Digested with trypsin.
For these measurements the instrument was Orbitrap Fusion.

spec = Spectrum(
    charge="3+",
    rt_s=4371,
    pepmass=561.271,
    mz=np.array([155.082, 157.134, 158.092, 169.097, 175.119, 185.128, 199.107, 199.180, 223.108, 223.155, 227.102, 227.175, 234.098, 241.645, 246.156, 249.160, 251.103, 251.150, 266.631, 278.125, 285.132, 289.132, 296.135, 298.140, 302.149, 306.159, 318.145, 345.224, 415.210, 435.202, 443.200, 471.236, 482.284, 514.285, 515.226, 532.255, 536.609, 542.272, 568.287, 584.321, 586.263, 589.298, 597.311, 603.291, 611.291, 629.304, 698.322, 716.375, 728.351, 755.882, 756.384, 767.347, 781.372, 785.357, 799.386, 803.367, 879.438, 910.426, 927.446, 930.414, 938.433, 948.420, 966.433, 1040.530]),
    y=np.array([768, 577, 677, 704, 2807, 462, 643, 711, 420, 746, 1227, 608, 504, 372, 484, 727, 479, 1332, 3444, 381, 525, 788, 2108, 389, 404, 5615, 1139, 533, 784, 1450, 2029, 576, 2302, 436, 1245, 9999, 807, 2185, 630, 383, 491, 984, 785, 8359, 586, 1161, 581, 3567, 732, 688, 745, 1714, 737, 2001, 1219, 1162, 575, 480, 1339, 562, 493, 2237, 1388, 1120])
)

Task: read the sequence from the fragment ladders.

Precursor: m/z 561.271; charge: 3+; neutral mass: 1680.791 Da.

In the y series, reading runs from the C-terminus and begins at water plus a proton (19.018):
y1 175.119: +156.101 = R
y2 306.159: +131.040 = M
y3 435.202: +129.043 = E
y4 532.255: +97.053 = P
y5 603.291: +71.036 = A
y6 716.375: +113.084 = L/I
y7 879.438: +163.063 = Y
Remainder from the last y ion to MH+: 802.36 = residues left unassigned

Reading the b ions from the N-terminus, with a proton (1.007) as the start:
b ion 296.135: +295.128 = residues left unassigned
b ion 443.200: +147.065 = F
b ion 542.272: +99.072 = V
b ion 629.304: +87.032 = S
b ion 803.367: +174.063 = possibly S + S
b ion 966.433: +163.066 = Y

That gives (295.128 Da)FVS(174.063 Da)YLAPEMR; these steps do not settle the rest. Each L may be isoleucine.

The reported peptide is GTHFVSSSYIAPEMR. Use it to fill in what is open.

The gap of 295.128 is GTH, calculated 295.128.
The gap of 174.063 is SS, calculated 174.064.
The peptide's calculated mass is 1680.793 Da.

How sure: 99%
Fragment assignments:
| m/z | ion |
|---|---|
| 175.119 | y1 |
| 306.159 | y2 |
| 435.202 | y3 |
| 532.255 | y4 |
| 266.631 | y4^2 |
| 603.291 | y5 |
| 302.149 | y5^2 |
| 716.375 | y6 |
| 879.438 | y7 |
| 296.135 | b3 |
| 443.200 | b4 |
| 542.272 | b5 |
| 629.304 | b6 |
| 803.367 | b8 |
| 966.433 | b9 |
| 158.092 | y1-NH3 |
| 289.132 | y2-NH3 |
| 515.226 | y4-NH3 |
| 586.263 | y5-NH3 |
| 278.125 | b3-H2O |
| 611.291 | b6-H2O |
| 698.322 | b7-H2O |
| 785.357 | b8-H2O |
| 948.420 | b9-H2O |
| 415.210 | a4 |
| 938.433 | a9 |
| 157.134 | internal IA-CO |
| 185.128 | internal IA |
| 199.107 | internal PE-CO |
| 223.108 | internal SY-CO |
| 227.102 | internal PE |
| 251.103 | internal SY |
| 285.132 | internal HF |
| 298.140 | internal APE |
| 471.236 | internal HFVS |
Likely interfering peptide: APGYLHLQAMDHVAR, charge 3, m/z 560.29; its peaks: b2 169.097, y2 246.156, y3 345.224, y4 482.284, y5 597.311, y6 728.351, y7 799.386, y8 927.446, y9 1040.530